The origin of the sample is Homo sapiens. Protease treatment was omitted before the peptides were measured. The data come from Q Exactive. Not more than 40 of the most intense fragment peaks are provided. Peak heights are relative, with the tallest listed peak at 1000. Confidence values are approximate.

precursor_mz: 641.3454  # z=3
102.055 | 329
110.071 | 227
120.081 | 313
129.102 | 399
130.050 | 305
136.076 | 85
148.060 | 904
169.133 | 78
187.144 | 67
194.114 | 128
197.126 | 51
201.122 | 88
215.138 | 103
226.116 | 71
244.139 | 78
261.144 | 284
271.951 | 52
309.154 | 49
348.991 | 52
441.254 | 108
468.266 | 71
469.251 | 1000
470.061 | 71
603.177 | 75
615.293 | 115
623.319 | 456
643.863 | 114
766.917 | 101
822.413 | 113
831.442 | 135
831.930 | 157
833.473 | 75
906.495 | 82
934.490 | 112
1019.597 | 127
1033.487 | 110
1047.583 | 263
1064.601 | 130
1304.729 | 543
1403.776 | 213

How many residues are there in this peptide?
It contains 18 residues.

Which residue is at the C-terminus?
Glutamate [E].

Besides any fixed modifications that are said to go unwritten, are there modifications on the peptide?
Negative.

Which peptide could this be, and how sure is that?
RSPGAPGPLTLKEVEELE (99%)

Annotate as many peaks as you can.
b5 469.251 | y1 148.060 | b13 1304.729 | b7 623.319 | immonium E 102.055 | y1-H2O 130.050 | y2 261.144 | b11 1047.583 | b14 1403.776 | b16(2+) 831.442 | a11 1019.597 | b13-H2O(2+) 643.863 | a5 441.254 | internal LT 215.138 | b15(2+) 766.917 | b2 244.139 | internal PGA 226.116 | internal LT-CO 187.144 | internal LT-H2O 197.126